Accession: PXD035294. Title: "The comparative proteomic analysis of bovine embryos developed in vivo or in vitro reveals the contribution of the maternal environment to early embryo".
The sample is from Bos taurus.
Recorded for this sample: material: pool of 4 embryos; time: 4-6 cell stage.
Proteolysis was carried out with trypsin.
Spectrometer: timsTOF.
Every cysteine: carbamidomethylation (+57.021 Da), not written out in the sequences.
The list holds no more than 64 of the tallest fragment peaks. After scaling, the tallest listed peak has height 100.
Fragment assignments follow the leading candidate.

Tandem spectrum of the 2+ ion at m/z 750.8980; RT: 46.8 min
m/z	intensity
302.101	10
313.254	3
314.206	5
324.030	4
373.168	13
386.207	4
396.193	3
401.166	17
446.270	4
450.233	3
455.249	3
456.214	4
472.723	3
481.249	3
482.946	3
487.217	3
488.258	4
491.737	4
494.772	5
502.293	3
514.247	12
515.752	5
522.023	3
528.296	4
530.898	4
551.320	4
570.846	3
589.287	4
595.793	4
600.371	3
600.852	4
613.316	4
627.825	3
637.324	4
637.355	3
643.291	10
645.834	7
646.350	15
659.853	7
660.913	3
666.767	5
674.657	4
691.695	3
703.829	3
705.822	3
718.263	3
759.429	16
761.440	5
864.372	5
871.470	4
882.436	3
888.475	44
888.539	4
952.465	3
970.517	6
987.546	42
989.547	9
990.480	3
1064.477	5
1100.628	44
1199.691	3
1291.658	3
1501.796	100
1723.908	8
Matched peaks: 302.101 (b3), 373.168 (a4), 401.166 (b4), 446.270 (y4), 514.247 (b5), 613.316 (b6), 646.350 (y6), 759.429 (y7), 888.475 (y8), 970.517 (y9-NH3), 987.546 (y9), 1100.628 (y10), 1199.691 (y11)
Interpretation: GDEVLVELAENGKK - 99%
Modifications: none
Molecular formula: C64H109N17O24
Bonds covered: 7 of 13
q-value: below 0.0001
Protein: Myosin-10 (MYH10, Q27991)
Location: 55-68
Organism: Bos taurus